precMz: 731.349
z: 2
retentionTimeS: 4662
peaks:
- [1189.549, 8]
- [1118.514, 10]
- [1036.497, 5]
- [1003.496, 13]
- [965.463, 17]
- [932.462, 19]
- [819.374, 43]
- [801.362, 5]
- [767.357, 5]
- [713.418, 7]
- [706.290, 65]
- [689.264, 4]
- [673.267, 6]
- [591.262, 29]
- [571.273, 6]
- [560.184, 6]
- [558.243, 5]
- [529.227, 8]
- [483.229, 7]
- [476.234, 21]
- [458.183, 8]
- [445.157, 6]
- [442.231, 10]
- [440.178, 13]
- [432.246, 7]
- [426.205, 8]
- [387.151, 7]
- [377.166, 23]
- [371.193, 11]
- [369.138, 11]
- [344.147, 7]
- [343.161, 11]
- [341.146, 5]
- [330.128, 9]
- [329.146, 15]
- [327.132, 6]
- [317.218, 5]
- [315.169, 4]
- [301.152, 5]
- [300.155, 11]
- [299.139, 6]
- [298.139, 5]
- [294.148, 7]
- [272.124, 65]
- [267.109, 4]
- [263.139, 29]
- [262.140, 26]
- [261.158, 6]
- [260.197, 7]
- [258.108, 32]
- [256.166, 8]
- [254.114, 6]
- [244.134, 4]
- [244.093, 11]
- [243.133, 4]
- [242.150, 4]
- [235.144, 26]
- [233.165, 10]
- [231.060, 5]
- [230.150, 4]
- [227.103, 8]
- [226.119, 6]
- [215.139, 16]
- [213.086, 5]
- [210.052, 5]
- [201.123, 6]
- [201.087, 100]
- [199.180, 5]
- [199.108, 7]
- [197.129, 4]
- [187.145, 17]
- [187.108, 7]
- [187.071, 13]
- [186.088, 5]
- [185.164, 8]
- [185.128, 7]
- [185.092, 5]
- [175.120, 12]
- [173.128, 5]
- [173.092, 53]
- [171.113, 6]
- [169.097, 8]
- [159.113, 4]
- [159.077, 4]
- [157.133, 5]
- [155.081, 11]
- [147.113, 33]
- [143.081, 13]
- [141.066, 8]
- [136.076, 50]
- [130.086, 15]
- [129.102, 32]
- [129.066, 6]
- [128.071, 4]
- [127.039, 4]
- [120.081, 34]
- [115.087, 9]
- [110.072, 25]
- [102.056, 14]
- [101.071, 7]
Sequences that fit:
#1 VYYAPTEEQFSK, probability 90%
PTMs: none; Monoisotopic mass: 1460.6824 Da; Intensity explained: 21%; Source protein: H/ACA ribonucleoprotein complex non-core subunit NAF1 (CELE_F25H8.2, Q19788); Residues: 237-248; Taxon: Caenorhabditis elegans; Stretches of unproven order: V1-Y2, P5-T6, E7-S11
Annotated peaks: 101.07 imm Q; 102.06 imm E; 120.08 imm F; 129.10 y(1)-H2O; 130.09 y(1)-NH3; 136.08 imm Y; 147.11 y(1); 235.14 a(2); 263.14 b(2); 426.21 b(3); 483.23 y(8)++; 767.36 y(6); 965.46 y(8); 1036.50 y(9)

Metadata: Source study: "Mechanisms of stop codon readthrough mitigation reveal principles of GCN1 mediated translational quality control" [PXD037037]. Species listed for the study: Caenorhabditis elegans and Homo sapiens. Proteolysis: trypsin. The instrument was Q Exactive HF, and the fragmentation method was HCD.